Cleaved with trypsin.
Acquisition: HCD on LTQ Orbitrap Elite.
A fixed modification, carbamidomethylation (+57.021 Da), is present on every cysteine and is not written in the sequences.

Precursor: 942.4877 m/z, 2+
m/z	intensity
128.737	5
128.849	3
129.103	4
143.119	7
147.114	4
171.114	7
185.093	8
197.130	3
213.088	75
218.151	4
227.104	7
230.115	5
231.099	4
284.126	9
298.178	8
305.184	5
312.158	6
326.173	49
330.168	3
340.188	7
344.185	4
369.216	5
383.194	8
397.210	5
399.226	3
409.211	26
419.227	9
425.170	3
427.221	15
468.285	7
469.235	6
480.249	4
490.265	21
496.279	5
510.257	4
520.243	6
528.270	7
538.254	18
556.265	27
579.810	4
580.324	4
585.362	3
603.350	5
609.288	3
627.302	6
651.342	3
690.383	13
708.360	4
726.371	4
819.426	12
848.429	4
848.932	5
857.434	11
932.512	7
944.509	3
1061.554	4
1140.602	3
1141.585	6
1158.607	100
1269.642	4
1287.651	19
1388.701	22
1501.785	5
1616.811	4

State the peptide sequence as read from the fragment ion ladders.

The precursor, m/z 942.4877 with charge state 2+, has neutral mass 1882.961 Da.

y-ion ladder, read starting at the C-terminus, from H2O plus a proton (19.018):
y1 147.114: +128.096 = K
y2 218.151: +71.037 = A
y3 305.184: +87.033 = S
y4 419.227: +114.043 = N
y5 490.265: +71.038 = A
y6 603.350: +113.085 = L/I
y7 690.383: +87.033 = S
y8 819.426: +129.043 = E
y9 932.512: +113.086 = L/I
y10 1061.554: +129.042 = E
y11 1158.607: +97.053 = P
y12 1287.651: +129.044 = E
y13 1388.701: +101.050 = T
y14 1501.785: +113.084 = L/I
y15 1616.811: +115.026 = D
Whole peptide (MH+) minus the last y ion: 267.16 = a gap, not read here

From a start of one proton (1.007), the b ions read from the N-terminal end:
b2 171.114: +170.107 = a gap that could be A + V, or G + L/I
b4 383.194: +212.080 = a gap that could be D + P
b5 496.279: +113.085 = L/I
b7 726.371: +230.092 = a gap that could be E + T, or M + V

From b 171.114, y 1616.811 and the neutral mass: 97.05 = P

The steps fix {170.107}PDLTEPELESLANSAK, where a mass stands for residues that they leave open. L stands for leucine or isoleucine, which have the same mass.

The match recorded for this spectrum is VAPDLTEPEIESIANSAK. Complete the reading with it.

VA weighs 170.106, for the gap of 170.107.
The peptide's calculated mass is 1882.952 Da.

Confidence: 0.99
What each peak is: y1-18 (129.103); a2 (143.119); y1 (147.114); b2 (171.114); internal PD-28 (185.093); internal PD (213.088); y2 (218.151); internal EP (227.104); internal TE (231.099); internal APD (284.126); y3 (305.184); internal DLT-18 (312.158); internal PDL (326.173); internal DLT (330.168); internal PEI (340.188); internal LTE (344.185); b4 (383.194); internal APDL (397.210); y4 (419.227); internal PDLT (427.221); a5 (468.285); internal EPEI (469.235); y5 (490.265); b5 (496.279); internal PDLTE (556.265); y11^2 (579.810); y6 (603.350); y7 (690.383); b7-18 (708.360); b7 (726.371); y8 (819.426); y16-18^2 (848.429); y16-18^2 M+1 (848.932); y16^2 (857.434); y9 (932.512); y10 (1061.554); y11-18 (1140.602); y11-17 (1141.585); y11 (1158.607); y12-18 (1269.642); y12 (1287.651); y13 (1388.701); y14 (1501.785); y15 (1616.811)